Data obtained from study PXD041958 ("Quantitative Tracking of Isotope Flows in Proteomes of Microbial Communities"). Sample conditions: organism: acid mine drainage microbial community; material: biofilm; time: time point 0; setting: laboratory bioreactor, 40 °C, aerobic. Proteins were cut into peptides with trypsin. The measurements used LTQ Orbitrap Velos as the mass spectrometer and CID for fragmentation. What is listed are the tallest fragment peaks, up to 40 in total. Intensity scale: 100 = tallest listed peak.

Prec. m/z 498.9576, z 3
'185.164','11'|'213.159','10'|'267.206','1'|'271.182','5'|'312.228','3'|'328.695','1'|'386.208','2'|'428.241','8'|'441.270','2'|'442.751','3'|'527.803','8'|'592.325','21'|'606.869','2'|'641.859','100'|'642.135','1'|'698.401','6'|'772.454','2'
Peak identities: a2 = 185.164, b2 = 213.159, y4++ = 271.182, b3 = 312.228, y5++ = 328.695, y6++ = 386.208, y11+++ = 428.241, b4 = 441.270, y7++ = 442.751, y9++ = 527.803, y10++ = 592.325, y11++ = 641.859, y12++ = 698.401
Candidate: VLVQ(+0.98)AVLN(+0.98)DLRPR (99%)
PTMs: deamidation on Q4 and deamidation on N8; Molecular formula: C66H115N19O20; Matched intensity: 96%; Backbone bonds with an ion: 8 of 12; Precursor neutral mass: 1493.851 Da